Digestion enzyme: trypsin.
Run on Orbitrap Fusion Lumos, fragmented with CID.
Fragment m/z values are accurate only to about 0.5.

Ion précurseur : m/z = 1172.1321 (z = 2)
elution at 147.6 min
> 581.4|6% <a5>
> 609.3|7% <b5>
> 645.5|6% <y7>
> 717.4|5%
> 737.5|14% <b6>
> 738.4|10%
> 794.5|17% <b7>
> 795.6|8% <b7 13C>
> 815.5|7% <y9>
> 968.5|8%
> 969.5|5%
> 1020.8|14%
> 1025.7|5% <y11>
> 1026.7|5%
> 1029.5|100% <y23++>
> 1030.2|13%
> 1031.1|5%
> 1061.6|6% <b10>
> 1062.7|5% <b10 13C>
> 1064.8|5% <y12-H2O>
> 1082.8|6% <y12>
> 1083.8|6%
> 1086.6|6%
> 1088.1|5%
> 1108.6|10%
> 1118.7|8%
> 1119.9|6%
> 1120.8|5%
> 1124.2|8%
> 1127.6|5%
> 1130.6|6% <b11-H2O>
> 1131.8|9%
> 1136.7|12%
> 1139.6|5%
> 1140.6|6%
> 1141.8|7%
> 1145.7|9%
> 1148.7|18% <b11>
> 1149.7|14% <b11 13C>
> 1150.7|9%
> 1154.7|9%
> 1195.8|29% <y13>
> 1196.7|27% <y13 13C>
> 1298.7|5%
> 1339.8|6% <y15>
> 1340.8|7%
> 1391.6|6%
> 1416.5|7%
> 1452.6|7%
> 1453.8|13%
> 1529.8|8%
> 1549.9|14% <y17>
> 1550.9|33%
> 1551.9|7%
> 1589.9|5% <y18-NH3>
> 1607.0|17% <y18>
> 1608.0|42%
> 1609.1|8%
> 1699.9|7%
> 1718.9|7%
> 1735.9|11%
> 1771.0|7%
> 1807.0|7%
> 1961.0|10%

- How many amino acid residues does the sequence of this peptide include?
  Length: 24 residues.

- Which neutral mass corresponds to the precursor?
  The value is 2342.250 Da, the product of (m/z − 1.00728) and 2.

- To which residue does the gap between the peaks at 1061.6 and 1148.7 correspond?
  With a residue mass of 87.0, serine (S) matches the gap of 87.1.

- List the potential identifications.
  [TMT6plex]-GPPGAQGPP[Oxidation]GSP[Oxidation]GPLGIAGLTGAR
Estimated probability: 85%
Alternatives: n/a

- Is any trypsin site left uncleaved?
  No.

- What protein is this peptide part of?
  Collagen alpha-1(III) chain (Col3a1, P08121), residues 932 to 955.

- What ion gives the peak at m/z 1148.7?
  The peak at m/z 1148.7 belongs to b11, i.e. the first 11 residues (GPPGAQGPPGS), charge 1+.

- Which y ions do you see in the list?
  y7, y9, y11, y12, y13, y15, y17, y18 and y23.